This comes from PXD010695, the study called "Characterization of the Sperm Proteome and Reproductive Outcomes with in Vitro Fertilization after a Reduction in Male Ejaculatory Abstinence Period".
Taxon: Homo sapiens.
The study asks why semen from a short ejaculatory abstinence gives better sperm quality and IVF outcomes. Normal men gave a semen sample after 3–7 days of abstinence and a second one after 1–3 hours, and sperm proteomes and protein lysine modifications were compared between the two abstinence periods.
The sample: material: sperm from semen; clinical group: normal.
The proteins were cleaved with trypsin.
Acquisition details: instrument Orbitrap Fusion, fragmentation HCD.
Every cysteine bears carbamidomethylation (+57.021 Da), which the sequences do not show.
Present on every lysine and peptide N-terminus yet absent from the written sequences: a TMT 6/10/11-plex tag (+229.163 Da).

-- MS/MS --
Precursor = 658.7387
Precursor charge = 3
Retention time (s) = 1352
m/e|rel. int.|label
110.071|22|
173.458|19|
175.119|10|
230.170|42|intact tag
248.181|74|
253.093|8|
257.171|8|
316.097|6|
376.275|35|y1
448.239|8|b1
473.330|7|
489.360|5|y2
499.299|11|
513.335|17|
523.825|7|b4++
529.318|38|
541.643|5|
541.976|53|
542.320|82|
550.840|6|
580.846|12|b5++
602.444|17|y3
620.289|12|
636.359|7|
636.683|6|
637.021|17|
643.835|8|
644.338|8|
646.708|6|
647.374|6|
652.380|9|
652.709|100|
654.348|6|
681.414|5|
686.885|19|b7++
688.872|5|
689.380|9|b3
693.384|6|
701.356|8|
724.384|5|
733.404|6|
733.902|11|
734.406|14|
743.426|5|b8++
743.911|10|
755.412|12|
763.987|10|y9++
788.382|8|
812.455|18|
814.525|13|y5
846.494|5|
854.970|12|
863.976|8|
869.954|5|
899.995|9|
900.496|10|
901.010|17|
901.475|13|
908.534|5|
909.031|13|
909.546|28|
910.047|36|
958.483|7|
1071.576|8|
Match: W(diox)IQKNPDLLK (40%)
Observed mass: 1973.194 Da